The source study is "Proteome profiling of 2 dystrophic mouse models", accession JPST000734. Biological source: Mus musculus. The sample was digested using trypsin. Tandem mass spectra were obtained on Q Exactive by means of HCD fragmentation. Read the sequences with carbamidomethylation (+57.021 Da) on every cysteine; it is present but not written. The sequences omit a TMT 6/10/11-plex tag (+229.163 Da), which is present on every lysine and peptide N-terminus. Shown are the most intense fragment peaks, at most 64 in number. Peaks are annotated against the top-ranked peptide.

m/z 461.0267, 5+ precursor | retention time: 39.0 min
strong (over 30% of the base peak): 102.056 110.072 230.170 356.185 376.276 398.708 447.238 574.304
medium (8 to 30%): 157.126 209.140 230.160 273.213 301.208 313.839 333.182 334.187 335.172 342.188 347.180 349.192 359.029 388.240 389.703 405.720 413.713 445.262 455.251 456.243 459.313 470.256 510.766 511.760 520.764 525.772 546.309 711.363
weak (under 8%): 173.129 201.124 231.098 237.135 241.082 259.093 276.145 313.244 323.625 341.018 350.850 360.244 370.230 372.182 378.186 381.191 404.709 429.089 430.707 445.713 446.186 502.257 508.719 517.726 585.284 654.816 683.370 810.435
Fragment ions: {"376.28": "y1", "445.71": "y5^2", "502.26": "y6^2", "301.21": "b1", "388.24": "b2", "445.26": "b3", "574.30": "b4", "711.36": "b5", "356.19": "b5^2", "810.44": "b6", "405.72": "b6^2", "456.24": "b7^2", "520.76": "b8^2", "585.28": "b9^2", "459.31": "y2-64", "413.71": "y5-64^2", "470.26": "y6-64^2", "370.23": "b2-18", "347.18": "b5-18^2", "447.24": "b7-18^2", "511.76": "b8-18^2", "273.21": "a1", "360.24": "a2", "546.31": "a4", "683.37": "a5", "173.13": "internal VT-28", "201.12": "internal VT", "209.14": "internal HV-28", "231.10": "internal TE", "237.14": "internal HV", "241.08": "internal EE-18", "259.09": "internal EE", "102.06": "immonium E", "110.07": "immonium H", "230.17": "cleaved tag"}
Best hit: ASGEHVTEEEIESLM(ox)K and a calcium ion in place of two protons (+37.947 Da), position not fixed by the fragments
Posterior probability: 90%
Protein: Troponin C, skeletal muscle (Tnnc2, P20801); Position in protein: 122-137; Precursor neutral mass: 2300.097 Da